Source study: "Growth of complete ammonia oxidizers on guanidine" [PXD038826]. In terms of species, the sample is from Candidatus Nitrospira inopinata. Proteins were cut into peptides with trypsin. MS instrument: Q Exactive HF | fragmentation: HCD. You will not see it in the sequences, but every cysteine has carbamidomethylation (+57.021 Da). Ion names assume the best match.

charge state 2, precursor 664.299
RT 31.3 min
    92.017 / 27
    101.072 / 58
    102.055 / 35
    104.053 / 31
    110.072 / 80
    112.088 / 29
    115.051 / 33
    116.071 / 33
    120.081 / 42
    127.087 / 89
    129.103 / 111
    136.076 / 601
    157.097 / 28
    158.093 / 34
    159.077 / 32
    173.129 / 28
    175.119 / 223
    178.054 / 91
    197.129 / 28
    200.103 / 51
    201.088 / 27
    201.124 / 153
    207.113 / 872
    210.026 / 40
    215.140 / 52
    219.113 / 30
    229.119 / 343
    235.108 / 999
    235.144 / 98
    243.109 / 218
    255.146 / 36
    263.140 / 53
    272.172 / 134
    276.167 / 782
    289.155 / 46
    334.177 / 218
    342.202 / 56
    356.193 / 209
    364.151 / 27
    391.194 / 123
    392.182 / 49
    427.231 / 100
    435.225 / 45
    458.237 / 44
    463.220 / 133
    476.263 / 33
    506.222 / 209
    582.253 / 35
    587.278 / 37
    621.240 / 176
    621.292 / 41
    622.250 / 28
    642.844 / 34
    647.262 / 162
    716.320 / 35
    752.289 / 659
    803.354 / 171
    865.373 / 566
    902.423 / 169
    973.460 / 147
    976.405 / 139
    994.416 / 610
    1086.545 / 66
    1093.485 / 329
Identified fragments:
y1 +R	175.119
y2 +T	276.167
y3 +D	391.194
y4 +D	506.222
y6 +MD	752.289
y7 +I	865.373
y8 +E	994.416
y9 +V	1093.485
b2 +AY	235.108
b3 +V	334.177
b4 +E	463.220
y1-NH3	158.093
y8-H2O	976.405
a2	207.113
a4	435.225
int(VE-CO)	201.124
int(VE)	229.119
int(YV-CO)	235.144
int(YV)	263.140
int(VEI)	342.202
int(YVE)	392.182
imm(E)	102.055
imm(M)	104.053
imm(R-NH3)	112.088
imm(Y)	136.076
Suggested sequence: AYVEIMDDDTR
Certainty: 99%
Mods: none
Chemical formula: C55H86N14O22S
Theoretical neutral mass: 1326.5762 Da
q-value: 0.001
Precursor neutral mass: 1326.583 Da
Residues whose order the peaks leave open: A1-Y2, M6-D7